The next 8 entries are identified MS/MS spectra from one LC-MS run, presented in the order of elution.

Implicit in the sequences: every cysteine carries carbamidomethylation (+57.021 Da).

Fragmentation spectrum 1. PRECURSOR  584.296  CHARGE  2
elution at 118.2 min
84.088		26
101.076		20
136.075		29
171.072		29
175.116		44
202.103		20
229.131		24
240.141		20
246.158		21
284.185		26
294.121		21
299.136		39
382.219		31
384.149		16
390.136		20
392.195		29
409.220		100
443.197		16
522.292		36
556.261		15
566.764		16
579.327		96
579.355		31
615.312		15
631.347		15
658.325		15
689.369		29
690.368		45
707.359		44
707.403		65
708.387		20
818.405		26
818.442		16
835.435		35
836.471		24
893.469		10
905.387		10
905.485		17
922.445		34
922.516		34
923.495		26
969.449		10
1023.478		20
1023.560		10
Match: GSTSQQGIYAR (0.99)
Matched intensity: 50%; Bond coverage: 8 of 10; Order not shown by the fragments: G1-S2, T3-S4
Labelled peaks:
84.088		26 <unassigned>
101.076		20 <unassigned>
136.075		29 <imm. Y>
171.072		29 <unassigned>
175.116		44 <y1>
202.103		20 <unassigned>
229.131		24 <y2-NH3>
240.141		20 <unassigned>
246.158		21 <y2>
284.185		26 <unassigned>
294.121		21 <unassigned>
299.136		39 <unassigned>
382.219		31 <unassigned>
384.149		16 <unassigned>
390.136		20 <unassigned>
392.195		29 <y3-NH3>
409.220		100 <y3>
443.197		16 <b5-H2O>
522.292		36 <y4>
556.261		15 <unassigned>
566.764		16 <unassigned>
579.327		96 <y5>
579.355		31 <unassigned>
615.312		15 <unassigned>
631.347		15 <unassigned>
658.325		15 <unassigned>
689.369		29 <unassigned>
690.368		45 <y6-NH3>
707.359		44 <unassigned>
707.403		65 <y6>
708.387		20 <unassigned>
818.405		26 <y7-NH3>
818.442		16 <unassigned>
835.435		35 <y7>
836.471		24 <unassigned>
893.469		10 <unassigned>
905.387		10 <b9-NH3>
905.485		17 <unassigned>
922.445		34 <b9>
922.516		34 <unassigned>
923.495		26 <unassigned>
969.449		10 <unassigned>
1023.478		20 <unassigned>
1023.560		10 <y9>

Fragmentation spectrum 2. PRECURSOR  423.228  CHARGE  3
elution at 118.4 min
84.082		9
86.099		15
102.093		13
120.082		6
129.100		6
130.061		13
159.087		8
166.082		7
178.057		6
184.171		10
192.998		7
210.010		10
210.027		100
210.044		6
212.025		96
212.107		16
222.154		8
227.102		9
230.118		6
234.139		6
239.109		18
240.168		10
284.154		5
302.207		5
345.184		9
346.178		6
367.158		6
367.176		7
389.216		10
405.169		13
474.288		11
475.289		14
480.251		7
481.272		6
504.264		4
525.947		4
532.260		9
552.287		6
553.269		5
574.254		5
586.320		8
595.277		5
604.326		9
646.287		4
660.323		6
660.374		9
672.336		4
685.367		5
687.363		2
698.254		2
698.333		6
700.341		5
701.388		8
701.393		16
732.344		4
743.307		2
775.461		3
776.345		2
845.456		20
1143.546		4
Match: THQLSPEIQSK (0.99)
Matched intensity: 18%; Bond coverage: 7 of 10; Order not shown by the fragments: T1-H2, I8-Q9, S10-K11
Labelled peaks:
84.082		9 <imm. K-NH3>
86.099		15 <unassigned>
102.093		13 <unassigned>
120.082		6 <unassigned>
129.100		6 <y1-H2O>
130.061		13 <unassigned>
159.087		8 <unassigned>
166.082		7 <unassigned>
178.057		6 <unassigned>
184.171		10 <unassigned>
192.998		7 <unassigned>
210.010		10 <unassigned>
210.027		100 <unassigned>
210.044		6 <unassigned>
212.025		96 <unassigned>
212.107		16 <unassigned>
222.154		8 <unassigned>
227.102		9 <unassigned>
230.118		6 <unassigned>
234.139		6 <y2>
239.109		18 <b2>
240.168		10 <unassigned>
284.154		5 <b5++>
302.207		5 <unassigned>
345.184		9 <y3-NH3>
346.178		6 <unassigned>
367.158		6 <unassigned>
367.176		7 <b3>
389.216		10 <unassigned>
405.169		13 <unassigned>
474.288		11 <unassigned>
475.289		14 <y4>
480.251		7 <b4>
481.272		6 <unassigned>
504.264		4 <unassigned>
525.947		4 <unassigned>
532.260		9 <unassigned>
552.287		6 <b10-H2O++>
553.269		5 <unassigned>
574.254		5 <unassigned>
586.320		8 <y5-H2O>
595.277		5 <unassigned>
604.326		9 <y5>
646.287		4 <unassigned>
660.323		6 <unassigned>
660.374		9 <unassigned>
672.336		4 <unassigned>
685.367		5 <unassigned>
687.363		2 <unassigned>
698.254		2 <unassigned>
698.333		6 <unassigned>
700.341		5 <unassigned>
701.388		8 <y6>
701.393		16 <unassigned>
732.344		4 <unassigned>
743.307		2 <unassigned>
775.461		3 <unassigned>
776.345		2 <b7-NH3>
845.456		20 <unassigned>
1143.546		4 <unassigned>

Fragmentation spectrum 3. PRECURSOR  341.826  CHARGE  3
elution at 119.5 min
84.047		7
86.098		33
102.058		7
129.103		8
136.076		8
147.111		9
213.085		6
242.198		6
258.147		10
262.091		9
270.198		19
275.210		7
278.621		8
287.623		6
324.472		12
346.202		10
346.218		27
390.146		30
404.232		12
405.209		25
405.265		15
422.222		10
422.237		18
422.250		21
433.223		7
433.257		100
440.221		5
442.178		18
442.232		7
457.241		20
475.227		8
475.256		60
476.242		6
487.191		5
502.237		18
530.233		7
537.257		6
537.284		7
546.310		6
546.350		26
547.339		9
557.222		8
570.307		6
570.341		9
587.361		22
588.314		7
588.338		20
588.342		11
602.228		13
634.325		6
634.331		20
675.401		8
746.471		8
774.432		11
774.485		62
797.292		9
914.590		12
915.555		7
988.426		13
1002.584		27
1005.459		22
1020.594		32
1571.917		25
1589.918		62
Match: TCQPDQFK (0.90)
Matched intensity: 14%; Bond coverage: 5 of 7; Order not shown by the fragments: T1-C2, Q6-F7
Labelled peaks:
84.047		7 <imm. Q-NH3>
86.098		33 <unassigned>
102.058		7 <unassigned>
129.103		8 <y1-H2O>
136.076		8 <unassigned>
147.111		9 <y1>
213.085		6 <unassigned>
242.198		6 <unassigned>
258.147		10 <unassigned>
262.091		9 <b2>
270.198		19 <unassigned>
275.210		7 <unassigned>
278.621		8 <unassigned>
287.623		6 <unassigned>
324.472		12 <unassigned>
346.202		10 <unassigned>
346.218		27 <unassigned>
390.146		30 <b3>
404.232		12 <y3-H2O>
405.209		25 <y3-NH3>
405.265		15 <unassigned>
422.222		10 <unassigned>
422.237		18 <y3>
422.250		21 <unassigned>
433.223		7 <unassigned>
433.257		100 <unassigned>
440.221		5 <unassigned>
442.178		18 <unassigned>
442.232		7 <unassigned>
457.241		20 <unassigned>
475.227		8 <unassigned>
475.256		60 <unassigned>
476.242		6 <unassigned>
487.191		5 <b4>
502.237		18 <unassigned>
530.233		7 <unassigned>
537.257		6 <y4>
537.284		7 <unassigned>
546.310		6 <unassigned>
546.350		26 <unassigned>
547.339		9 <unassigned>
557.222		8 <unassigned>
570.307		6 <unassigned>
570.341		9 <unassigned>
587.361		22 <unassigned>
588.314		7 <unassigned>
588.338		20 <unassigned>
588.342		11 <unassigned>
602.228		13 <b5>
634.325		6 <y5>
634.331		20 <unassigned>
675.401		8 <unassigned>
746.471		8 <unassigned>
774.432		11 <unassigned>
774.485		62 <unassigned>
797.292		9 <unassigned>
914.590		12 <unassigned>
915.555		7 <unassigned>
988.426		13 <unassigned>
1002.584		27 <unassigned>
1005.459		22 <unassigned>
1020.594		32 <unassigned>
1571.917		25 <unassigned>
1589.918		62 <unassigned>

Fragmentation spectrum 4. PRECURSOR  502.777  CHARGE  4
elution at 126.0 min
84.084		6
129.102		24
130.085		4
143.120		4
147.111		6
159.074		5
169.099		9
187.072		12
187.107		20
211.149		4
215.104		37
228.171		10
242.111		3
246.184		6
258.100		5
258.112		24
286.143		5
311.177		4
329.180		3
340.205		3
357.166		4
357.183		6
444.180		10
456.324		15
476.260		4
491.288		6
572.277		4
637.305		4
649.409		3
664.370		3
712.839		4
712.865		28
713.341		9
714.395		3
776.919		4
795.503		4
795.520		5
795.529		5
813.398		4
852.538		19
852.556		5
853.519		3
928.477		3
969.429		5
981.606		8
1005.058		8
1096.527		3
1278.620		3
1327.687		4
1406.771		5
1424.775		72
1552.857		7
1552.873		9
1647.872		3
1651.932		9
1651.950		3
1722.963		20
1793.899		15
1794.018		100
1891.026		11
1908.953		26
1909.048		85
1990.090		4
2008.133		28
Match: VDAAVKPGSSDEGPNKPLVK (0.99)
Matched intensity: 75%; Bond coverage: 14 of 19; Source protein: Trans-Golgi network integral membrane protein 1 (LOC108711586, A0A1L8H1U7); Order not shown by the fragments: G8-D11, P14-N15, P17-L18
Labelled peaks:
84.084		6 <imm. K-NH3>
129.102		24 <y1-H2O>
130.085		4 <y1-NH3>
143.120		4 <unassigned>
147.111		6 <y1>
159.074		5 <unassigned>
169.099		9 <unassigned>
187.072		12 <int(DA)>
187.107		20 <a2>
211.149		4 <int(PL)>
215.104		37 <b2>
228.171		10 <y2-H2O>
242.111		3 <unassigned>
246.184		6 <y2>
258.100		5 <unassigned>
258.112		24 <int(DAA)>
286.143		5 <b3>
311.177		4 <unassigned>
329.180		3 <unassigned>
340.205		3 <int(PNK)>
357.166		4 <unassigned>
357.183		6 <b4>
444.180		10 <int(PGSSD)>
456.324		15 <y4>
476.260		4 <unassigned>
491.288		6 <y9++>
572.277		4 <unassigned>
637.305		4 <unassigned>
649.409		3 <int(PNKPLV)>
664.370		3 <y13++>
712.839		4 <b15++>
712.865		28 <y14++>
713.341		9 <unassigned>
714.395		3 <unassigned>
776.919		4 <y15++>
795.503		4 <y7>
795.520		5 <unassigned>
795.529		5 <unassigned>
813.398		4 <unassigned>
852.538		19 <y8>
852.556		5 <unassigned>
853.519		3 <unassigned>
928.477		3 <unassigned>
969.429		5 <unassigned>
981.606		8 <y9>
1005.058		8 <unassigned>
1096.527		3 <unassigned>
1278.620		3 <unassigned>
1327.687		4 <y13>
1406.771		5 <y14-H2O>
1424.775		72 <y14>
1552.857		7 <y15>
1552.873		9 <unassigned>
1647.872		3 <unassigned>
1651.932		9 <y16>
1651.950		3 <unassigned>
1722.963		20 <y17>
1793.899		15 <unassigned>
1794.018		100 <y18>
1891.026		11 <y19-H2O>
1908.953		26 <unassigned>
1909.048		85 <y19>
1990.090		4 <unassigned>
2008.133		28 <unassigned>

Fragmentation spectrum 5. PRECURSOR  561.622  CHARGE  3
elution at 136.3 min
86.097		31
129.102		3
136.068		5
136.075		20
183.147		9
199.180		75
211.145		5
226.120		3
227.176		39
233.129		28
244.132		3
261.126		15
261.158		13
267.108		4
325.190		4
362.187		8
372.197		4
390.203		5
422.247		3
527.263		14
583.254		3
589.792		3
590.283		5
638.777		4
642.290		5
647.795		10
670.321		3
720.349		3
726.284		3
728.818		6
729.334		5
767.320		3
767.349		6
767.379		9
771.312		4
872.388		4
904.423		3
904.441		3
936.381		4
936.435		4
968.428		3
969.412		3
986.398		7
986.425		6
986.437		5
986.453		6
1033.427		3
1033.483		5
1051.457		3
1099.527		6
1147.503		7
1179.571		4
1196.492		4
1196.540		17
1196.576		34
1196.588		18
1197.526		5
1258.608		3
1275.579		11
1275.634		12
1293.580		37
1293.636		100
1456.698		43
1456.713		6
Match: LIYPPLNTEDHENK (0.99)
Matched intensity: 76%; Bond coverage: 11 of 13; Order not shown by the fragments: N13-K14
Labelled peaks:
86.097		31 <imm. L/I>
129.102		3 <y1-H2O>
136.068		5 <unassigned>
136.075		20 <imm. Y>
183.147		9 <int(PL-CO)>
199.180		75 <a2>
211.145		5 <int(PL)>
226.120		3 <unassigned>
227.176		39 <b2>
233.129		28 <int(YP-CO)>
244.132		3 <y2-NH3>
261.126		15 <int(YP)>
261.158		13 <y2>
267.108		4 <int(HE)>
325.190		4 <int(PLN)>
362.187		8 <unassigned>
372.197		4 <y3-H2O>
390.203		5 <y3>
422.247		3 <int(PPLN)>
527.263		14 <y4>
583.254		3 <unassigned>
589.792		3 <y10-H2O++>
590.283		5 <y10-NH3++>
638.777		4 <y11-NH3++>
642.290		5 <y5>
647.795		10 <unassigned>
670.321		3 <unassigned>
720.349		3 <y12-NH3++>
726.284		3 <unassigned>
728.818		6 <y12++>
729.334		5 <unassigned>
767.320		3 <unassigned>
767.349		6 <unassigned>
767.379		9 <unassigned>
771.312		4 <y6>
872.388		4 <y7>
904.423		3 <unassigned>
904.441		3 <unassigned>
936.381		4 <unassigned>
936.435		4 <unassigned>
968.428		3 <y8-H2O>
969.412		3 <y8-NH3>
986.398		7 <unassigned>
986.425		6 <y8>
986.437		5 <unassigned>
986.453		6 <unassigned>
1033.427		3 <unassigned>
1033.483		5 <unassigned>
1051.457		3 <unassigned>
1099.527		6 <y9>
1147.503		7 <unassigned>
1179.571		4 <y10-NH3>
1196.492		4 <unassigned>
1196.540		17 <y10>
1196.576		34 <unassigned>
1196.588		18 <unassigned>
1197.526		5 <y10 iso1>
1258.608		3 <unassigned>
1275.579		11 <y11-H2O>
1275.634		12 <b11-H2O>
1293.580		37 <y11>
1293.636		100 <b11>
1456.698		43 <y12>
1456.713		6 <unassigned>

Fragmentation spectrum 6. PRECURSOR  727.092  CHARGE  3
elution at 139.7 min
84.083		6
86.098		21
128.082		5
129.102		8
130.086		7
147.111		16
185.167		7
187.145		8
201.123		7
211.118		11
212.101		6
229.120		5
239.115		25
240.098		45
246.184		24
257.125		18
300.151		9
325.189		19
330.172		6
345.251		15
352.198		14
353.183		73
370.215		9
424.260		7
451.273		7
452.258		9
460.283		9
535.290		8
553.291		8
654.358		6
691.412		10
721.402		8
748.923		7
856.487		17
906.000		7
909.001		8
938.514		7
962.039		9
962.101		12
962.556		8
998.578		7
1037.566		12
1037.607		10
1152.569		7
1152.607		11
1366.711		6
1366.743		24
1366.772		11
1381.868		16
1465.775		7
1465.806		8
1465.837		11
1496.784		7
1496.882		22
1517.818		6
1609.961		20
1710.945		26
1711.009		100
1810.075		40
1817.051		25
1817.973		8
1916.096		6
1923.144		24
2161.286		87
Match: QQLVTLDVQRPSGIAIDVVK (0.99)
Matched intensity: 58%; Bond coverage: 12 of 19; Source protein: Very low-density lipoprotein receptor isoform X1 (vldlr.L, A0A1L8HY46); Order not shown by the fragments: V8-R10, S12-I16
Labelled peaks:
84.083		6 <imm. K-NH3>
86.098		21 <imm. L/I>
128.082		5 <unassigned>
129.102		8 <y1-H2O>
130.086		7 <y1-NH3>
147.111		16 <y1>
185.167		7 <unassigned>
187.145		8 <unassigned>
201.123		7 <int(VT)>
211.118		11 <unassigned>
212.101		6 <unassigned>
229.120		5 <int(LD)>
239.115		25 <b2-H2O>
240.098		45 <b2-NH3>
246.184		24 <y2>
257.125		18 <b2>
300.151		9 <int(AID)>
325.189		19 <unassigned>
330.172		6 <int(TLD)>
345.251		15 <y3>
352.198		14 <b3-H2O>
353.183		73 <b3-NH3>
370.215		9 <b3>
424.260		7 <unassigned>
451.273		7 <y9++>
452.258		9 <b4-NH3>
460.283		9 <y4>
535.290		8 <unassigned>
553.291		8 <b5-NH3>
654.358		6 <unassigned>
691.412		10 <y13++>
721.402		8 <prec-NH3+++>
748.923		7 <y14++>
856.487		17 <unassigned>
906.000		7 <unassigned>
909.001		8 <b17-H2O++>
938.514		7 <unassigned>
962.039		9 <y18++>
962.101		12 <unassigned>
962.556		8 <y18++ iso1>
998.578		7 <y10>
1037.566		12 <unassigned>
1037.607		10 <unassigned>
1152.569		7 <unassigned>
1152.607		11 <unassigned>
1366.711		6 <unassigned>
1366.743		24 <unassigned>
1366.772		11 <unassigned>
1381.868		16 <y13>
1465.775		7 <unassigned>
1465.806		8 <unassigned>
1465.837		11 <unassigned>
1496.784		7 <unassigned>
1496.882		22 <y14>
1517.818		6 <b14-H2O>
1609.961		20 <y15>
1710.945		26 <y16>
1711.009		100 <unassigned>
1810.075		40 <y17>
1817.051		25 <b17-H2O>
1817.973		8 <b17-NH3>
1916.096		6 <b18-H2O>
1923.144		24 <y18>
2161.286		87 <unassigned>

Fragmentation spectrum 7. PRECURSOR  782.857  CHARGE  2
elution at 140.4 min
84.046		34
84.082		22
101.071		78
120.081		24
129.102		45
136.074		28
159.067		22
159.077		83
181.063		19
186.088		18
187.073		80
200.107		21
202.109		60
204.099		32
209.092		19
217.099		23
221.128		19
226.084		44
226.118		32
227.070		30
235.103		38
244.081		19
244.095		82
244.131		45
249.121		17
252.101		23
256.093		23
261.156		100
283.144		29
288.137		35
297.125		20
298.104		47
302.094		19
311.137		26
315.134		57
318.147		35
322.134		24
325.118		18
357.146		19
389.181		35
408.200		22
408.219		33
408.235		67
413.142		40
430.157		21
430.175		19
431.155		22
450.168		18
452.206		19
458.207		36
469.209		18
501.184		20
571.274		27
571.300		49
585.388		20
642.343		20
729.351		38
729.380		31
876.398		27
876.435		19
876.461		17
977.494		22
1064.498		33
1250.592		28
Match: DAQDASTFSAYFNK (0.99)
Matched intensity: 48%; Bond coverage: 11 of 13; Order not shown by the fragments: D1-A2, N13-K14
Labelled peaks:
84.046		34 <imm. Q-NH3>
84.082		22 <imm. K-NH3>
101.071		78 <imm. Q>
120.081		24 <imm. F>
129.102		45 <y1-H2O>
136.074		28 <imm. Y>
159.067		22 <unassigned>
159.077		83 <a2>
181.063		19 <unassigned>
186.088		18 <unassigned>
187.073		80 <b2>
200.107		21 <unassigned>
202.109		60 <unassigned>
204.099		32 <unassigned>
209.092		19 <unassigned>
217.099		23 <unassigned>
221.128		19 <unassigned>
226.084		44 <unassigned>
226.118		32 <unassigned>
227.070		30 <unassigned>
235.103		38 <unassigned>
244.081		19 <unassigned>
244.095		82 <unassigned>
244.131		45 <y2-NH3>
249.121		17 <unassigned>
252.101		23 <unassigned>
256.093		23 <unassigned>
261.156		100 <y2>
283.144		29 <unassigned>
288.137		35 <unassigned>
297.125		20 <b3-H2O>
298.104		47 <b3-NH3>
302.094		19 <unassigned>
311.137		26 <unassigned>
315.134		57 <b3>
318.147		35 <unassigned>
322.134		24 <unassigned>
325.118		18 <unassigned>
357.146		19 <unassigned>
389.181		35 <unassigned>
408.200		22 <unassigned>
408.219		33 <y3>
408.235		67 <unassigned>
413.142		40 <b4-NH3>
430.157		21 <b4>
430.175		19 <unassigned>
431.155		22 <unassigned>
450.168		18 <unassigned>
452.206		19 <unassigned>
458.207		36 <unassigned>
469.209		18 <int(FSAY)>
501.184		20 <b5>
571.274		27 <unassigned>
571.300		49 <y4>
585.388		20 <unassigned>
642.343		20 <y5>
729.351		38 <y6>
729.380		31 <unassigned>
876.398		27 <unassigned>
876.435		19 <y7>
876.461		17 <unassigned>
977.494		22 <y8>
1064.498		33 <y9>
1250.592		28 <y11>

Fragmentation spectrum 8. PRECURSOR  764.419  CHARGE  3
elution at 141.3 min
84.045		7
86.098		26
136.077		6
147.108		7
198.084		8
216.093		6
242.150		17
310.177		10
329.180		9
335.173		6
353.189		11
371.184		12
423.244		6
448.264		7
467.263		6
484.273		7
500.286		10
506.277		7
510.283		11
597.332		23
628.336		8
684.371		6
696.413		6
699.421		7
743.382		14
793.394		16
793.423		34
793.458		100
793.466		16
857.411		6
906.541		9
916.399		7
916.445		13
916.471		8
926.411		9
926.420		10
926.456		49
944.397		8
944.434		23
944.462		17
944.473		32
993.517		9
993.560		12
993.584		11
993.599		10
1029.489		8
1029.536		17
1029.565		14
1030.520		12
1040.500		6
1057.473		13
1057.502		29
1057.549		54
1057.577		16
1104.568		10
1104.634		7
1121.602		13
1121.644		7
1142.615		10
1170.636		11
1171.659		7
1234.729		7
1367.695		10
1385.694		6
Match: TRLEQDNSIIQSLPVSSLYK (0.99)
Matched intensity: 61%; Bond coverage: 16 of 19; Source protein: Renin receptor (atp6ap2.S, Q7T0S3); Order not shown by the fragments: T1-E4
Labelled peaks:
84.045		7 <imm. E-H2O>
86.098		26 <imm. L/I>
136.077		6 <imm. Y>
147.108		7 <y1>
198.084		8 <unassigned>
216.093		6 <unassigned>
242.150		17 <int(IQ)>
310.177		10 <y2>
329.180		9 <int(IQS)>
335.173		6 <unassigned>
353.189		11 <unassigned>
371.184		12 <unassigned>
423.244		6 <y3>
448.264		7 <unassigned>
467.263		6 <unassigned>
484.273		7 <int(PVSSL)>
500.286		10 <b4>
506.277		7 <unassigned>
510.283		11 <y4>
597.332		23 <y5>
628.336		8 <b5>
684.371		6 <b12-H2O++>
696.413		6 <y6>
699.421		7 <unassigned>
743.382		14 <b6>
793.394		16 <unassigned>
793.423		34 <unassigned>
793.458		100 <y7>
793.466		16 <unassigned>
857.411		6 <b7>
906.541		9 <y8>
916.399		7 <unassigned>
916.445		13 <a8>
916.471		8 <unassigned>
926.411		9 <unassigned>
926.420		10 <b8-H2O>
926.456		49 <b17-NH3++>
944.397		8 <unassigned>
944.434		23 <b8>
944.462		17 <unassigned>
944.473		32 <unassigned>
993.517		9 <unassigned>
993.560		12 <y9>
993.584		11 <unassigned>
993.599		10 <unassigned>
1029.489		8 <unassigned>
1029.536		17 <a9>
1029.565		14 <unassigned>
1030.520		12 <unassigned>
1040.500		6 <b9-NH3>
1057.473		13 <unassigned>
1057.502		29 <unassigned>
1057.549		54 <b9>
1057.577		16 <unassigned>
1104.568		10 <y10-NH3>
1104.634		7 <unassigned>
1121.602		13 <y10>
1121.644		7 <unassigned>
1142.615		10 <a10>
1170.636		11 <b10>
1171.659		7 <b10 iso1>
1234.729		7 <y11>
1367.695		10 <b12-H2O>
1385.694		6 <b12>

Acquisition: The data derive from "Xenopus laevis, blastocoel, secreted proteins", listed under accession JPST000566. The sample was taken from Xenopus laevis. Enzymatic digestion was performed using trypsin.